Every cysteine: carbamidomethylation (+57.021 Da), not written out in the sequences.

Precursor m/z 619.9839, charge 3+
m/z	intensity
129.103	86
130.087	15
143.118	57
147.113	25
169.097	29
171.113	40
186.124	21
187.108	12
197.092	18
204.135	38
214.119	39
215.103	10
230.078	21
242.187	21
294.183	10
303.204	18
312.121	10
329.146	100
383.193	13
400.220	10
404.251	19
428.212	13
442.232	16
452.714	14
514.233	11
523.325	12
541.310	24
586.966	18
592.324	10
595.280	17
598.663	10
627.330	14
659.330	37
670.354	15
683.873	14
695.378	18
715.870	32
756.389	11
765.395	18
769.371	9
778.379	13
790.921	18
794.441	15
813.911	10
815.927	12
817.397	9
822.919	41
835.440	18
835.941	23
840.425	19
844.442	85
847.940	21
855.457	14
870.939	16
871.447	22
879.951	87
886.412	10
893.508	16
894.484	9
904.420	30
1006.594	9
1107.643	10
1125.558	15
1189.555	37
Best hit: VNDVLKGEVSM[Oxidation]EHTVGK
Confidence in the match: 99%
Theoretical neutral mass: 1856.9302 Da | Precursor error: -0.2 ppm | Explained intensity: 60% | Protein match: Voltage dependent anion channel (VDAC, D8LG27) | Residues: 144-160 | Order not shown by the fragments: L5-K6, G7-E8
What each peak is: {"y(1)": 147.11, "y(2)": 204.14, "y(3)": 303.20, "y(4)": 404.25, "y(5)": 541.31, "y(6)": 670.35, "y(7)": 817.40, "y(8)": 904.42, "y(8)(2+)": 452.71, "y(11)": 1189.56, "y(11)(2+)": 595.28, "y(13)(2+)": 715.87, "y(15)(2+)": 822.92, "y(16)(3+)": 586.97, "b(2)": 214.12, "b(3)": 329.15, "b(4)": 428.21, "b(8)": 855.46, "b(14)(2+)": 778.38, "y(1)-18": 129.10, "y(1)-17": 130.09, "y(2)-17": 187.11, "y(8)-64": 840.43, "y(8)-18": 886.41, "y(11)-64": 1125.56, "y(13)-64(2+)": 683.87, "y(15)-64(2+)": 790.92, "y(15)-18(2+)": 813.91, "y(16)-18(2+)": 870.94, "b(2)-17": 197.09, "b(3)-17": 312.12, "b(14)-18(2+)": 769.37, "a(2)": 186.12, "a(4)": 400.22, "int(DV)": 215.10, "int(ND)": 230.08, "int(LK)": 242.19, "int(NDVL)": 442.23, "y(16)-18(2+)+i": 871.45}

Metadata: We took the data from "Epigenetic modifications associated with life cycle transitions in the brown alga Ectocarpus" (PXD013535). Biological source: Ectocarpus siliculosus. The sample: strain: Ec32; material: histones from isolated nuclei; extract: acid-extracted histones, SDS-PAGE gel band, protease digest. For digestion, trypsin was used. Recorded with HCD fragmentation (instrument: Q Exactive HF-X).